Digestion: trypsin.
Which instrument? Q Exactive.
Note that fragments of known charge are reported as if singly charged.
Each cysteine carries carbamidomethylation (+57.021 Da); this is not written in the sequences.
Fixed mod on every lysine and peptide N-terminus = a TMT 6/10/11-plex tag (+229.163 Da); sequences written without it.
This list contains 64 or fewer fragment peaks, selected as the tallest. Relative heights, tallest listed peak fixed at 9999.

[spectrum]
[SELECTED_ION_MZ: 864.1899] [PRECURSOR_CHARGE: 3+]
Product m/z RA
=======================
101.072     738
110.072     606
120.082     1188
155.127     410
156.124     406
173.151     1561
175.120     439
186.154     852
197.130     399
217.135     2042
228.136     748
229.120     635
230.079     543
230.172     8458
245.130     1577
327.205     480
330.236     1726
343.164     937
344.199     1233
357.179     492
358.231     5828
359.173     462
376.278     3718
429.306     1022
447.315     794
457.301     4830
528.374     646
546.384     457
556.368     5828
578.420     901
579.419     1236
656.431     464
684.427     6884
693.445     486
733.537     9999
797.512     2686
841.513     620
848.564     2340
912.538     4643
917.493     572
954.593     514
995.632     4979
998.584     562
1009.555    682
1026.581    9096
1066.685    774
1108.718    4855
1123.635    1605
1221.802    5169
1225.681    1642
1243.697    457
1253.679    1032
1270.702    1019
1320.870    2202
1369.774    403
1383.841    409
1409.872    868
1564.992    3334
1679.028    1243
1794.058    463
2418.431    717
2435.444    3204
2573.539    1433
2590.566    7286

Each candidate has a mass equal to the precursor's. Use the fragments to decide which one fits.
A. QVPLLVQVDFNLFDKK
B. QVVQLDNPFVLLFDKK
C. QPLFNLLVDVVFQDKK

It is B, QVVQLDNPFVLLFDKK. b and y ions matched in the spectrum: 7 for A, 20 for B and 4 for C.

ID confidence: 99%
Identified fragments:
733.537,y2
1026.581,b7
230.172,cleaved tag
2590.566,p
684.427,b4
358.231,b1
556.368,b3
1221.802,y6
995.632,y4
1108.718,y5
457.301,b2
912.538,b6
376.278,y1
1564.992,y9
797.512,b5
848.564,y3
1320.870,y7
217.135,int. PF-CO
330.236,a1
1123.635,b8
245.130,int. PF
1679.028,y10
344.199,int. PFV
120.082,immonium F
1253.679,b9-NH3
429.306,a2
1270.702,b9
343.164,int. LDN
228.136,int. VQ
101.072,immonium Q
1009.555,b7-NH3
528.374,a3
229.120,int. LD
998.584,a7
230.079,int. DN
357.179,int. QLD
327.205,int. VVQ
656.431,a4
1794.058,y11
359.173,int. NPF
1369.774,b10